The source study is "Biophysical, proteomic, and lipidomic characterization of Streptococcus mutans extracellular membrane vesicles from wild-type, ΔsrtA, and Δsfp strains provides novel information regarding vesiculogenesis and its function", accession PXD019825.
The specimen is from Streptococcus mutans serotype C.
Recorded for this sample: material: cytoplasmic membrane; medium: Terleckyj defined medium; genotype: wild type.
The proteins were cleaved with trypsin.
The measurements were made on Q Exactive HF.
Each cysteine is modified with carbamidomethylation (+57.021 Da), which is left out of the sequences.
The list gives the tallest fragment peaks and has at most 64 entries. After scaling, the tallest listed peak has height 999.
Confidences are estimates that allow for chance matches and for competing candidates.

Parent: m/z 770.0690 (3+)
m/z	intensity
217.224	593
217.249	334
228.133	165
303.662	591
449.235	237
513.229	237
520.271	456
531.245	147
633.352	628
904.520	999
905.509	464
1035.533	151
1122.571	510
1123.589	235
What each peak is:
228.133: int. VQ
449.235: y5
513.229: b5-H2O
520.271: y6
531.245: b5
633.352: y7
904.520: y10
1035.533: y11
1122.571: y12
Sequence: SDVQTIVMGIAASMGTIIASSGAK (0.90)
Formula: C97H170N26O34S2; Mass error: +1.6 ppm; Backbone bonds with an ion: 7 of 23; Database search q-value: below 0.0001; Source protein: ATP-dependent Clp protease proteolytic subunit (clpP, Q8DST7)